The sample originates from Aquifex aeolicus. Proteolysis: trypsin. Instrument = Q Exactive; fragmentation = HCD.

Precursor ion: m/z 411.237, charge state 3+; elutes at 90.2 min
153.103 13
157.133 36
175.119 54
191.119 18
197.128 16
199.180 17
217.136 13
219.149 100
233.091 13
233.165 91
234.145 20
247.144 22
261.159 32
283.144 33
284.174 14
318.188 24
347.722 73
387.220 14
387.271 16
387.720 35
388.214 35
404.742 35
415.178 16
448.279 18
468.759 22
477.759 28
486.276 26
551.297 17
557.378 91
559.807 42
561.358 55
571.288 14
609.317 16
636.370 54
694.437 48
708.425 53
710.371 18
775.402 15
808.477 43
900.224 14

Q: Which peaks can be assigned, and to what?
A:
y1: 175.119
y3: 387.271
y5: 557.378
y6: 694.437
y6(2+): 347.722
y7: 808.477
y7(2+): 404.742
y8(2+): 486.276
y9(2+): 559.807
b2: 261.159
y8-NH3(2+): 477.759
y9-NH3(2+): 551.297
a2: 233.165

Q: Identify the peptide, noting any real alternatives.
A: LFYNHGLLVR
Probability correct: 99%
Runners-up: none

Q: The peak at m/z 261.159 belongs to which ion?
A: The annotation at m/z 261.159 is b2, which stands for the first 2 residues (LF), charge 1+.

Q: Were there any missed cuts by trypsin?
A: None present.

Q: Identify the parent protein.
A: Cyclic di-GMP-binding protein (aq_1400, O67400), residues 338 to 347.